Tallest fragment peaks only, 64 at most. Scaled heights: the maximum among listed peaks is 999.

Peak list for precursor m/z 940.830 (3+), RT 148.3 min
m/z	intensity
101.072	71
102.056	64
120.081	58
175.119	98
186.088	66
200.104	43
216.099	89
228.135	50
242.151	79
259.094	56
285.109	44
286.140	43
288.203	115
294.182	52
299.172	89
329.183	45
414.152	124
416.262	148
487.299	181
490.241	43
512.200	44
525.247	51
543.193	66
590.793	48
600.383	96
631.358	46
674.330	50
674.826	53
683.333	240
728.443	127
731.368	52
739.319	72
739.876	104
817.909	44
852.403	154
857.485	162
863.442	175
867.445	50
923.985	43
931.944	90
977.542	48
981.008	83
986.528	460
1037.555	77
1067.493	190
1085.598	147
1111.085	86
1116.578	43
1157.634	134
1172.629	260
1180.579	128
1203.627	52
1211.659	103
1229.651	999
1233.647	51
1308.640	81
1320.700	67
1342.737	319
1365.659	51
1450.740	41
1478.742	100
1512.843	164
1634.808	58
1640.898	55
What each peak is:
1229.651,y11
986.528,y8
1342.737,y12
1172.629,y10
683.333,b11^2
487.299,y4
1512.843,y14
857.485,y7
416.262,y3
1085.598,y9
728.443,y6
288.203,y2
739.876,b12^2
1478.742,b12
175.119,y1
600.383,y5
299.172,internal-IQG
216.099,internal-SQ
242.151,internal-QL
101.072,imm(Q)
186.088,internal-QG
102.056,imm(E)
259.094,internal-EE
1640.898,y15
1365.659,b11
329.183,internal-QLS
200.104,internal-AQ
1450.740,a12
Ranked matches:
#1 RYC(+57.02)MQLSQIQGLIGSVEEQLAQLR | 90%
Modified residues: carbamidomethylation on C3
Chemical formula: C120H202N36O38S2
Explained intensity: 63%
Bond coverage: 15 of 23
From protein: Keratin, type I cytoskeletal 16 (KRT16, P08779)
Location: 367-390
Species: Homo sapiens
Residues the ladder does not order: R1-I9

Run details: The sample was sourced from Homo sapiens. Recorded for this sample: material: stimulated saliva; extract: LysC and trypsin digest; method: nano-LC C18 reversed phase, Q Exactive HF, top12 DDA HCD. Peptide fragmentation: HCD.